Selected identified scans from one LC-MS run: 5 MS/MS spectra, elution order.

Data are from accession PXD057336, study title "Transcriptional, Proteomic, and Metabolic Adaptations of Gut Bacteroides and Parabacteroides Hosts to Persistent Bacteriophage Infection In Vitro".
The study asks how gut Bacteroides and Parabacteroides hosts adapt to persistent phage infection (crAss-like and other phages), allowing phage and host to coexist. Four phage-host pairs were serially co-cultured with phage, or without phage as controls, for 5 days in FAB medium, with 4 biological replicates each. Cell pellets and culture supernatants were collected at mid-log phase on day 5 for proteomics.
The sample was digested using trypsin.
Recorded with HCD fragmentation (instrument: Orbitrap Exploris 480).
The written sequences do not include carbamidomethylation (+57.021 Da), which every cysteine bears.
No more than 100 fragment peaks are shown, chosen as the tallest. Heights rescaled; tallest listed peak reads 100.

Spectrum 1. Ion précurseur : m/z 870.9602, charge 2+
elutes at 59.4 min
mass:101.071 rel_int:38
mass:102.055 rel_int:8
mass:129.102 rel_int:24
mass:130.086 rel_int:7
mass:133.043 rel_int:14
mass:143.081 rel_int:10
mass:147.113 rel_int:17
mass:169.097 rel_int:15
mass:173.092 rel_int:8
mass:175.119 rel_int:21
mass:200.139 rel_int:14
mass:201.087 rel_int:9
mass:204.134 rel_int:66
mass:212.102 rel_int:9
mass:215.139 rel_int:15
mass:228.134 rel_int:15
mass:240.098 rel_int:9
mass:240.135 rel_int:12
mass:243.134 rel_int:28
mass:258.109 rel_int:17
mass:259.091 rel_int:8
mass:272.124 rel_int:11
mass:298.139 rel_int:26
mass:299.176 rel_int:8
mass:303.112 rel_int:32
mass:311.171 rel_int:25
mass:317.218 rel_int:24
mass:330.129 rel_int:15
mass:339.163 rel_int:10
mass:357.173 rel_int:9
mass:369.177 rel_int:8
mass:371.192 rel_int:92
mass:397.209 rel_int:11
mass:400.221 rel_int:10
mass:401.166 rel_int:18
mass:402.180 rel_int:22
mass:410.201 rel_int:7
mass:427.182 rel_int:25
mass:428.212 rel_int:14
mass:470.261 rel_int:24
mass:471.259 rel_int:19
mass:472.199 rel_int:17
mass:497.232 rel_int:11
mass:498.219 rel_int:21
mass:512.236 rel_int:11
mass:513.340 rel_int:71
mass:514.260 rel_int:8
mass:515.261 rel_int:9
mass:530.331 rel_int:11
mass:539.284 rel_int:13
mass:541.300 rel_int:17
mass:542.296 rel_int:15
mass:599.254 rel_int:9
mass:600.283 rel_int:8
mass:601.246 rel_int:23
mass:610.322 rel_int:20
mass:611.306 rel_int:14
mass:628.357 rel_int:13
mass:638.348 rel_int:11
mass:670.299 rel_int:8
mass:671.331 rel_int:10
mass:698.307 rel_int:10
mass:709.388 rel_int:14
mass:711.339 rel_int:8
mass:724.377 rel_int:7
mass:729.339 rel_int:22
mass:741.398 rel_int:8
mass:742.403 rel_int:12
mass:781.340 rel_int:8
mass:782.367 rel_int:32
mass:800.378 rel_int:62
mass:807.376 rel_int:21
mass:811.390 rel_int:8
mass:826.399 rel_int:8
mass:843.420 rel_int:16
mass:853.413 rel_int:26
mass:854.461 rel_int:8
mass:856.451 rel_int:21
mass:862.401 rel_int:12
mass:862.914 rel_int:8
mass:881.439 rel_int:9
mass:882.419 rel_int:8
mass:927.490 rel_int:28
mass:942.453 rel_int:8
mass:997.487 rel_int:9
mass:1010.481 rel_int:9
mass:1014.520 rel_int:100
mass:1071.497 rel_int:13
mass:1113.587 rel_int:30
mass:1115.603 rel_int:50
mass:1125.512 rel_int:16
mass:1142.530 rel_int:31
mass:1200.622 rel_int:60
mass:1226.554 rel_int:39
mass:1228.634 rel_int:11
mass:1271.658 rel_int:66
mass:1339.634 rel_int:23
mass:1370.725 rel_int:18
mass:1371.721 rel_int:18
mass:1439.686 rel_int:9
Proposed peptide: IEQVASVSANNDPVIGK - high, 99%
Elemental formula: C74H125N21O27; Bonds covered: 13 of 16
Annotation: 147.113 -> y1; 204.134 -> y2; 317.218 -> y3; 513.340 -> y5; 742.403 -> y7; 856.451 -> y8; 927.490 -> y9; 1014.520 -> y10; 1113.587 -> y11; 1200.622 -> y12; 1271.658 -> y13; 1370.725 -> y14; 243.134 -> b2; 371.192 -> b3; 470.261 -> b4; 541.300 -> b5; 129.102 -> y1-H2O; 130.086 -> y1-NH3; 997.487 -> y10-NH3; 610.322 -> b6-H2O; 611.306 -> b6-NH3; 709.388 -> b7-H2O; 215.139 -> a2; 428.212 -> internal-EQVA; 101.071 -> Q immonium; 102.055 -> E immonium; 1371.721 -> y14 M+1

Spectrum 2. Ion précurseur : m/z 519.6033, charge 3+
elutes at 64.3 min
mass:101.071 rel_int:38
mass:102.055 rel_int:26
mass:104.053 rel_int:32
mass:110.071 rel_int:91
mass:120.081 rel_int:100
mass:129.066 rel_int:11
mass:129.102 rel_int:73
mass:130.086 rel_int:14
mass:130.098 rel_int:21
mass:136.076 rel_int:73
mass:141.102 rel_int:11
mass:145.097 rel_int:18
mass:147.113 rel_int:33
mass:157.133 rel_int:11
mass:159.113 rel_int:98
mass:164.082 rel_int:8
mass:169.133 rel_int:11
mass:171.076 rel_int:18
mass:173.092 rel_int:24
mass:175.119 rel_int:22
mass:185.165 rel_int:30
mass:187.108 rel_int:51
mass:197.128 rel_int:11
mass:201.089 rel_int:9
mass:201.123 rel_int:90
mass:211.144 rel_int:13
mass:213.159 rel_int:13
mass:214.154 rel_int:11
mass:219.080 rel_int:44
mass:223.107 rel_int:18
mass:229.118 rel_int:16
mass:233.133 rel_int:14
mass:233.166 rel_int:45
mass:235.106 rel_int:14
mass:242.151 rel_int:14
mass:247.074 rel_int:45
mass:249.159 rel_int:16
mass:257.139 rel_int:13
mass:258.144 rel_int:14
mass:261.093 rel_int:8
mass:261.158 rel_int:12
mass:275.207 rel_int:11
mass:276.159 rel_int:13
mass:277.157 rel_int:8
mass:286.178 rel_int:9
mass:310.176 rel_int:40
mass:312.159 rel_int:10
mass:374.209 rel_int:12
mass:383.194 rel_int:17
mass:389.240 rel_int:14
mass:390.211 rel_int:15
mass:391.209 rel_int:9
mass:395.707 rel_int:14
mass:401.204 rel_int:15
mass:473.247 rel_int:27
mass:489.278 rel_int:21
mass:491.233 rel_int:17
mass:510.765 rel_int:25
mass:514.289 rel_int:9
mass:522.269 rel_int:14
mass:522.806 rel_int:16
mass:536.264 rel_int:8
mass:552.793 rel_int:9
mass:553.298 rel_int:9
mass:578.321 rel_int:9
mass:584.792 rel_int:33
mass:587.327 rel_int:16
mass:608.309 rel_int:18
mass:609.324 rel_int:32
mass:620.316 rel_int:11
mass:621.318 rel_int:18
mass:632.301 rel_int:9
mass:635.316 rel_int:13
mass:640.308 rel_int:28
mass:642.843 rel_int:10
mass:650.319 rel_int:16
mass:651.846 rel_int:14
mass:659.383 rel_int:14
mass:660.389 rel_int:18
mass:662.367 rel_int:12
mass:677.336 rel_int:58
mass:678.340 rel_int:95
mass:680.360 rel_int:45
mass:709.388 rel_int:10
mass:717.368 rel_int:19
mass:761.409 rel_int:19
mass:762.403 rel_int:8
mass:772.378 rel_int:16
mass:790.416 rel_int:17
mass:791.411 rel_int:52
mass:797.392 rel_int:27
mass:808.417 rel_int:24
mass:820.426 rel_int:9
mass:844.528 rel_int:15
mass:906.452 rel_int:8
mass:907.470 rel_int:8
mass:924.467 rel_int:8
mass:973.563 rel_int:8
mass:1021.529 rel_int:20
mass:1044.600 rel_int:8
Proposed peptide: SVVSYGGVQAGYLEK - high, 99%
Elemental formula: C70H109N17O23; Bonds covered: 10 of 14
Annotation: 147.113 -> y1; 276.159 -> y2; 389.240 -> y3; 609.324 -> y5; 680.360 -> y6; 808.417 -> y7; 1021.529 -> y10; 187.108 -> b2; 286.178 -> b3; 536.264 -> b5; 650.319 -> b7; 129.102 -> y1-H2O; 130.086 -> y1-NH3; 258.144 -> y2-H2O; 790.416 -> y7-H2O; 395.707 -> y7-H2O^2; 677.336 -> y13-NH3^2; 632.301 -> b7-H2O; 159.113 -> a2; 101.071 -> Q immonium; 102.055 -> E immonium; 136.076 -> Y immonium

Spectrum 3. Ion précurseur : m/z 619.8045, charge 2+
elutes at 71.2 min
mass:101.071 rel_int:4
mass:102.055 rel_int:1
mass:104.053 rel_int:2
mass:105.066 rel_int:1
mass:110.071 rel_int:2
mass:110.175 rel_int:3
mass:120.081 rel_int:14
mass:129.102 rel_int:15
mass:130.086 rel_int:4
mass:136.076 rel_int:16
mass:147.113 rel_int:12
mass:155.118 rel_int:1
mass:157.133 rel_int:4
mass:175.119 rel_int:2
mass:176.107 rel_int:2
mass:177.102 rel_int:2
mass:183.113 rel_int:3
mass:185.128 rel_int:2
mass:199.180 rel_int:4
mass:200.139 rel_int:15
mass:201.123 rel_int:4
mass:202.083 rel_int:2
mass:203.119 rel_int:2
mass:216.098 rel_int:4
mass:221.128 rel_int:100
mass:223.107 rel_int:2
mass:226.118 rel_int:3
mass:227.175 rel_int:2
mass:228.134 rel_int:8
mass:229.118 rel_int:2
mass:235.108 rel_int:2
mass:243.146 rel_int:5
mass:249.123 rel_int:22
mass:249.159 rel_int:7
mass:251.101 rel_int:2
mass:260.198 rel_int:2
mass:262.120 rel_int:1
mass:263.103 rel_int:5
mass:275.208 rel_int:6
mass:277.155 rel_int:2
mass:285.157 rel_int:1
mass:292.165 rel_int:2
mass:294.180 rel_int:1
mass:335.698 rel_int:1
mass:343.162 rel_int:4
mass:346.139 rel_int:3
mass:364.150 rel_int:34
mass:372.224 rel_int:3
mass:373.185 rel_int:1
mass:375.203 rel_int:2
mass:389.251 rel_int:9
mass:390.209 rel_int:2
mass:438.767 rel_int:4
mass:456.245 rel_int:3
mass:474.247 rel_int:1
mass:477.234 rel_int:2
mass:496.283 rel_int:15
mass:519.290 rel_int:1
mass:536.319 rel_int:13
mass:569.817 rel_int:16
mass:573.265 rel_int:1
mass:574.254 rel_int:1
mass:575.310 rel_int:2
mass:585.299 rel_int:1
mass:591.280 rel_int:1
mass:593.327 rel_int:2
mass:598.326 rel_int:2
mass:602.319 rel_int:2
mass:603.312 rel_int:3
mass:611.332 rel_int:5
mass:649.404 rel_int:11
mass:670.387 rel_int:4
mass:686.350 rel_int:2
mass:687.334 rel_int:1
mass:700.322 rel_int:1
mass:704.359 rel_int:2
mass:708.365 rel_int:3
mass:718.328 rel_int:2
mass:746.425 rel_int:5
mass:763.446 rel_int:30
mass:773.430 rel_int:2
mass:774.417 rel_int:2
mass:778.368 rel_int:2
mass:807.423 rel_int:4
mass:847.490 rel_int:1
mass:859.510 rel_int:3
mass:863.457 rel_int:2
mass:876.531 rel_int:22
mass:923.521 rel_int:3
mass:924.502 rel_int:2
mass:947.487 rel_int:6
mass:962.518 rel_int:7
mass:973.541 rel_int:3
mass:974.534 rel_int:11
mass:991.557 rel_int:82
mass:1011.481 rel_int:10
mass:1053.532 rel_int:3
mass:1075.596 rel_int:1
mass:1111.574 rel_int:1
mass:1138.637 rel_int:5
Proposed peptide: NLGM(ox)VDAEVFK - fairly high, 90%
Elemental formula: C54H87N13O18S; Bonds covered: 7 of 10
Annotation: 147.113 -> y1; 294.180 -> y2; 593.327 -> y5; 708.365 -> y6; 807.423 -> y7; 1011.481 -> y9; 228.134 -> b2; 285.157 -> b3; 129.102 -> y1-H2O; 130.086 -> y1-NH3; 277.155 -> y2-NH3; 947.487 -> y9-CH4SO; 200.139 -> a2; 102.055 -> E immonium; 104.053 -> M immonium; 120.081 -> F immonium
Probably co-isolated: TFDLNLFNKK (2+, m/z 620.34): 249.123 -> b2; 275.208 -> y2; 364.150 -> b3; 389.251 -> y3; 477.234 -> b4; 536.319 -> y4; 591.280 -> b5; 649.404 -> y5; 704.359 -> b6; 763.446 -> y6; 876.531 -> y7; 991.557 -> y8

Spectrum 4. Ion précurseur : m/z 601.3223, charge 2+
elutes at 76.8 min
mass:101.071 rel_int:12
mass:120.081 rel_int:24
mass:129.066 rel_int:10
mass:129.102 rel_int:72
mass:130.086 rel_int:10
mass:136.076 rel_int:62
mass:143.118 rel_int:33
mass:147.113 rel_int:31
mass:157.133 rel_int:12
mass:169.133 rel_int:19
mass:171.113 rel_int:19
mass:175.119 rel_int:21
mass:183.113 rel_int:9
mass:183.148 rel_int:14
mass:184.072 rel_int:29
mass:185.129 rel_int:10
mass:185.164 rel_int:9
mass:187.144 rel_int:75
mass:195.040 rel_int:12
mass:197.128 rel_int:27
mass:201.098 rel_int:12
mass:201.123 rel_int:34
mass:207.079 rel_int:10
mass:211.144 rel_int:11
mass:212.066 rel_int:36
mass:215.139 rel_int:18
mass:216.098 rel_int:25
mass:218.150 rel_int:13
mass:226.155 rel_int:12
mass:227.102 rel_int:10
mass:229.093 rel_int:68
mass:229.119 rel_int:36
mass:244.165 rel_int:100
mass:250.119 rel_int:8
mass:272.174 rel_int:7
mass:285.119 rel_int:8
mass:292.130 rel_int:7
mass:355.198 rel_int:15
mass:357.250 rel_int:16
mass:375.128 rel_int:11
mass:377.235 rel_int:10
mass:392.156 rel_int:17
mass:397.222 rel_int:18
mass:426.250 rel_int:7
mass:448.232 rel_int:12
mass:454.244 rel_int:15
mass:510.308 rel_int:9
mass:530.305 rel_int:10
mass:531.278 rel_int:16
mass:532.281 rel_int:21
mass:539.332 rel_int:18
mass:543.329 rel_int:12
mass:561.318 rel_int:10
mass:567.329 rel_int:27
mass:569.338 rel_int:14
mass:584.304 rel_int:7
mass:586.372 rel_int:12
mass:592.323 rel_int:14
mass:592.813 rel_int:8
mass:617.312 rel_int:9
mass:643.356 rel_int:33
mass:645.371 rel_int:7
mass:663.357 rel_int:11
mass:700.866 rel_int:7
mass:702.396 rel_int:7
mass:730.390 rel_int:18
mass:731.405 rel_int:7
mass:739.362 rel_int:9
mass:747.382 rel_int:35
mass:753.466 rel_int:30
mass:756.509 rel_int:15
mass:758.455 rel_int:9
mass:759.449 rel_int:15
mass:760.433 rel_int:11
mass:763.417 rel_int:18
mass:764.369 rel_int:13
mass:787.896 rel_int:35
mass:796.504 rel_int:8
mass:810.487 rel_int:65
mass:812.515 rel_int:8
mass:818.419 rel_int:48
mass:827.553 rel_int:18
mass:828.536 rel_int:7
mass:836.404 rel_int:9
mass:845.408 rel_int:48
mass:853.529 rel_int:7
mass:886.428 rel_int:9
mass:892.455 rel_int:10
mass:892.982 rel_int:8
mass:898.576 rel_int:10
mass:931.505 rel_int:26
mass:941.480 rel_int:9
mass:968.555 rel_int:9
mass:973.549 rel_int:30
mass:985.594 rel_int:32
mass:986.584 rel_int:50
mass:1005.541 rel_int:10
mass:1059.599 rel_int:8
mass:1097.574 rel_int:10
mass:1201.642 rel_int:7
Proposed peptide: NNYGPIWIPK - high, 99%
Elemental formula: C58H84N14O14; Bonds covered: 7 of 9
Annotation: 147.113 -> y1; 244.165 -> y2; 357.250 -> y3; 543.329 -> y4; 753.466 -> y6; 377.235 -> y6^2; 810.487 -> y7; 973.549 -> y8; 229.093 -> b2; 392.156 -> b3; 129.102 -> y1-H2O; 130.086 -> y1-NH3; 226.155 -> y2-H2O; 212.066 -> b2-NH3; 375.128 -> b3-NH3; 201.098 -> a2; 592.323 -> parent-H2O^2; 592.813 -> parent-NH3^2; 1201.642 -> parent; 397.222 -> internal-PIW; 454.244 -> internal-GPIW; 510.308 -> internal-PIWI; 136.076 -> Y immonium
Probably co-isolated: IDSSDPEKIAGEIICR (3+, m/z 601.64): 175.119 -> y1; 229.119 -> b2; 448.232 -> y3; 561.318 -> y4; 747.382 -> y6; 818.419 -> y7; 931.505 -> y8; 1059.599 -> y9

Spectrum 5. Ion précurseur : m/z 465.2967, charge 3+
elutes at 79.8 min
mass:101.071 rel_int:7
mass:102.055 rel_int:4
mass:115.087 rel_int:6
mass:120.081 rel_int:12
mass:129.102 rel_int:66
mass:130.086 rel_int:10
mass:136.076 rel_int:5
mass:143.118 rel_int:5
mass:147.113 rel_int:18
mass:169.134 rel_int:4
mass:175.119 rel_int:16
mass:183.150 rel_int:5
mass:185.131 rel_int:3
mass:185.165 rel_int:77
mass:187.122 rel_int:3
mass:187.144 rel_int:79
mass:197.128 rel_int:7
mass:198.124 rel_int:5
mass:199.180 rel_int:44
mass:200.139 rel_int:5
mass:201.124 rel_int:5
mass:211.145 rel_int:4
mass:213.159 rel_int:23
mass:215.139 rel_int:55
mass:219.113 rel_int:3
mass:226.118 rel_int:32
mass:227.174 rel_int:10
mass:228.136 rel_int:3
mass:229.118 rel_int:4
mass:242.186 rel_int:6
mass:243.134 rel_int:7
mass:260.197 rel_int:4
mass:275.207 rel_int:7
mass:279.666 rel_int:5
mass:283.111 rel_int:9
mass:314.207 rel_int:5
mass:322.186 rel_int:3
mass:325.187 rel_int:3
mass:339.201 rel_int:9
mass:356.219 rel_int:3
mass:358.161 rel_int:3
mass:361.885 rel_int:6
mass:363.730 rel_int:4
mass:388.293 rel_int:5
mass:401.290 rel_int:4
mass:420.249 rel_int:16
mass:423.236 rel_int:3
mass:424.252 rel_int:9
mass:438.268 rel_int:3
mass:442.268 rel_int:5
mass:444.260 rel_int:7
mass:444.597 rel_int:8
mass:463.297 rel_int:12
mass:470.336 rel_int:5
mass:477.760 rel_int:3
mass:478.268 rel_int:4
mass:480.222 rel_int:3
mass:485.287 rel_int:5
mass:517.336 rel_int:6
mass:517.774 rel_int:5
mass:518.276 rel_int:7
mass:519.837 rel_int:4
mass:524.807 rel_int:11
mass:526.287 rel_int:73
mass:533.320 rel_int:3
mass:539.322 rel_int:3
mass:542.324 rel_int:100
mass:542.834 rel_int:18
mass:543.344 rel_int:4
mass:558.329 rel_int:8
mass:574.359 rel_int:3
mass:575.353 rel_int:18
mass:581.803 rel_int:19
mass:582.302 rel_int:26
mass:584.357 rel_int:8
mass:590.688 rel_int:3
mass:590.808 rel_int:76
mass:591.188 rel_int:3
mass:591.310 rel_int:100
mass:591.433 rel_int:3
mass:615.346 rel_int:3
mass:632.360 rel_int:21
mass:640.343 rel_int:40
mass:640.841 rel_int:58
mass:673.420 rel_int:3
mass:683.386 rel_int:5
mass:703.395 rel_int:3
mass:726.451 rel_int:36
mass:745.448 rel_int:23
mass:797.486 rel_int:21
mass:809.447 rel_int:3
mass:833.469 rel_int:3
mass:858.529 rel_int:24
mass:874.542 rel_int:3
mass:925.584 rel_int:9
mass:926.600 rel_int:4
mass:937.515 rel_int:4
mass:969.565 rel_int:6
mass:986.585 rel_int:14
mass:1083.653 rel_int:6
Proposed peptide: LIEIKAPEVILR - fairly high, 90%
Elemental formula: C65H116N16O17; Bonds covered: 7 of 11
Annotation: 175.119 -> y1; 401.290 -> y3; 726.451 -> y6; 363.730 -> y6^2; 797.486 -> y7; 925.584 -> y8; 463.297 -> y8^2; 519.837 -> y9^2; 584.357 -> y10^2; 227.174 -> b2; 356.219 -> b3; 575.353 -> y10-H2O^2; 199.180 -> a2; 102.055 -> E immonium
Probably co-isolated: TLVPQIIDELKK (3+, m/z 466.28): 147.113 -> y1; 215.139 -> b2; 275.207 -> y2; 314.207 -> b3; 388.293 -> y3; 517.336 -> y4; 539.322 -> b5; 632.360 -> y5; 745.448 -> y6; 858.529 -> y7; 986.585 -> y8